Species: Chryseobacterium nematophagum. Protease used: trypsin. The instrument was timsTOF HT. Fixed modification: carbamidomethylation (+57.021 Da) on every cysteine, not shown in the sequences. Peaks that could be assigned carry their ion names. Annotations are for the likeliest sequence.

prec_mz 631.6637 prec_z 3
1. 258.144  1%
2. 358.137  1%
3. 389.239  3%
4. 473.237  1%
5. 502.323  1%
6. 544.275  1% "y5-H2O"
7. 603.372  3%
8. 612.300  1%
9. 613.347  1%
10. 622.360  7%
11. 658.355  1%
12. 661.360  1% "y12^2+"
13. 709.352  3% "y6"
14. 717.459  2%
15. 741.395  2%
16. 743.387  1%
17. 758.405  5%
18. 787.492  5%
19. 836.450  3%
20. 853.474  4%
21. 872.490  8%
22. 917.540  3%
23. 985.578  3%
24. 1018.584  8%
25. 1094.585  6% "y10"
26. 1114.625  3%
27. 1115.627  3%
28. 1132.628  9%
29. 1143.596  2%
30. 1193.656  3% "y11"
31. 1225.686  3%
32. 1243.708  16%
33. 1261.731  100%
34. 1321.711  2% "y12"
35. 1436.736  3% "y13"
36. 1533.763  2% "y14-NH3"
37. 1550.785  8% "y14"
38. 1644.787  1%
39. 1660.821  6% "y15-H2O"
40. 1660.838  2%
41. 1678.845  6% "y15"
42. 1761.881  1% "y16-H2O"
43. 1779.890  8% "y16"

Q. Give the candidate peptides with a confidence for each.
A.
1. ITQNDQVGSIKFENATK: firm
Another precursor seems to contribute: KNTEALTIIEK [z=2] - 389.239 (y3); 473.237 (b4); 502.323 (y4); 603.372 (y5); 758.405 (b7); 787.492 (y7)